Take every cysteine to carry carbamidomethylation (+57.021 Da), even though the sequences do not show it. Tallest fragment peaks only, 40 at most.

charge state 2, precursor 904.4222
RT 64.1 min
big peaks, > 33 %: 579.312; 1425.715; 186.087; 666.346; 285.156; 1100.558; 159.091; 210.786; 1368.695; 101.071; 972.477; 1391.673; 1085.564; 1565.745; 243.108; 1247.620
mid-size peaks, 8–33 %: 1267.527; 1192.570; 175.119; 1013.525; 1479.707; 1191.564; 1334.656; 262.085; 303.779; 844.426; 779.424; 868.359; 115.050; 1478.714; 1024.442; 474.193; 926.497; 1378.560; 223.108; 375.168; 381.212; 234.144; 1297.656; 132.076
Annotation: 579.312 [y5], 666.346 [y6], 1100.558 [y10], 101.071 [immonium Q], 1391.673 [y13], 1565.745 [y15], 243.108 [b3], 1247.620 [y11], 1013.525 [y9], 1479.707 [y14 M+1], 1334.656 [y12], 779.424 [y7], 115.050 [b2], 1478.714 [y14], 474.193 [b6], 926.497 [y8], 381.212 [y3], 234.144 [y2]
Shortlist:
#1 GGQSSGSFSSFLSPTFSK (90%)
PTMs: none
Chemical formula: C80H118N20O28
Calculated mass: 1806.8424 Da
Mass error: -7.0 ppm
Bonds covered: 14 of 17
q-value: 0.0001

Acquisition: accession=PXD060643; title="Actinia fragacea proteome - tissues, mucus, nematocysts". Taxon: Actinia fragacea. Recorded for this sample: material: nematocysts; extract: SDT buffer protein extract, trypsin digest. Protein digestion was performed with trypsin. Spectrometer: Q Exactive HF.